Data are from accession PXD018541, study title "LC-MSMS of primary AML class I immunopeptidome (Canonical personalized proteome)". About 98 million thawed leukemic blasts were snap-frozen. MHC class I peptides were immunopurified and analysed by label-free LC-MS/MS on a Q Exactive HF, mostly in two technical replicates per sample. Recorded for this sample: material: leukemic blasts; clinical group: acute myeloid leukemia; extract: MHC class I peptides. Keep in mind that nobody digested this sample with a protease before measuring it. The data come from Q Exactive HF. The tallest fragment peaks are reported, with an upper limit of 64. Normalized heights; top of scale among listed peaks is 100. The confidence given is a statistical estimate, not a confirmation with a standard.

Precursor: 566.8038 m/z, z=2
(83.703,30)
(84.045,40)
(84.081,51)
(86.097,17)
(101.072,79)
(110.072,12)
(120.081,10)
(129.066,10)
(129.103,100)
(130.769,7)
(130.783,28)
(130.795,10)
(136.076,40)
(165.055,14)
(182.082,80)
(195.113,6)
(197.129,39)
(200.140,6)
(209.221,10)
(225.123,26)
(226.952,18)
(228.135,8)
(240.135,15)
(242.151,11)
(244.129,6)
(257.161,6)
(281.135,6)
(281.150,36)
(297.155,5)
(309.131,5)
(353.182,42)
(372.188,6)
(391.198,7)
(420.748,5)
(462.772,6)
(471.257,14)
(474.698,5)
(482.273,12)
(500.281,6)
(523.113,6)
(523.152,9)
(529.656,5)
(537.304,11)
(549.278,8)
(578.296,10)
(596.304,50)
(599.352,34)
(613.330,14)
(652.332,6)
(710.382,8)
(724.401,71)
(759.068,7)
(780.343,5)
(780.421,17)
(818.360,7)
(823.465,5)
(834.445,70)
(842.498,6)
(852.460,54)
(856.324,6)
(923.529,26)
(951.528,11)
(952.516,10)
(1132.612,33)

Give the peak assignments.
a(1) (84.05), immonium K-NH3 (84.08), immonium L/I (86.10), immonium Q (101.07), immonium Y (136.08), y(1) (182.08), a(2) (197.13), QV-CO internal (200.14), b(2) (225.12), QV internal (228.14), LQ internal (242.15), KD internal (244.13), QK internal (257.16), y(2) (281.15), b(3) (353.18), QKD internal (372.19), y(3)-H2O (391.20), DKQV internal (471.26), QKDK internal (500.28), y(4) (537.30), b(5)-H2O (578.30), b(5) (596.30), y(5) (652.33), b(6) (724.40), y(6) (780.42), b(7)-H2O (834.45), b(7) (852.46), a(8) (923.53), b(8) (951.53)

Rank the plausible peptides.
1. (pyro)-QLQKDKQVY (0.99)